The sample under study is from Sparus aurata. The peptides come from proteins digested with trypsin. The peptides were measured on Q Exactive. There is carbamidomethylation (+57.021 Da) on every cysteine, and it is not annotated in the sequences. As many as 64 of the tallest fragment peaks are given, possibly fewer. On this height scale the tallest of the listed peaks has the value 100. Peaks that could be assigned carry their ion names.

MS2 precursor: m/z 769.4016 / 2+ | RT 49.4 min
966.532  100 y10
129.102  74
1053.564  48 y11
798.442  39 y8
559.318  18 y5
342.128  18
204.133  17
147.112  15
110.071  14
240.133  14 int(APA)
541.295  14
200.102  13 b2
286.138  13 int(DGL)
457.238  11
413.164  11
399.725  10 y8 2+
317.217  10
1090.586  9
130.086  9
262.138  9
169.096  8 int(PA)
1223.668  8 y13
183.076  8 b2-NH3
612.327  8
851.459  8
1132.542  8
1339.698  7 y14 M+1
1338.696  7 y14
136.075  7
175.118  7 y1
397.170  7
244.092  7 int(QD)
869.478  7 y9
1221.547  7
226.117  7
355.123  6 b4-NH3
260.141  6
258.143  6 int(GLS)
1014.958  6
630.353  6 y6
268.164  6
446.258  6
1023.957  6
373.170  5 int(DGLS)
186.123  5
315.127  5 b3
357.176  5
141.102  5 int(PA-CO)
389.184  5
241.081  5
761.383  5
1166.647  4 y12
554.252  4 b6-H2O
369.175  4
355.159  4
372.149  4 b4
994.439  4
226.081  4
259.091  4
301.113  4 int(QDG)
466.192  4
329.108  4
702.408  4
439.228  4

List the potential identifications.
AQDGLSPAPAAPTVSR
Reliability: 99%

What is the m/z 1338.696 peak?
At m/z 1338.696 the ion is y14, which denotes the last 14 residues (DGLSPAPAAPTVSR), charge 1+.

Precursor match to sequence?
Computed m/z 769.4021, giving -0.6 ppm error.

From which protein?
Protein kinase C (PRKCD, A0A671VBB5), residues 344 to 359.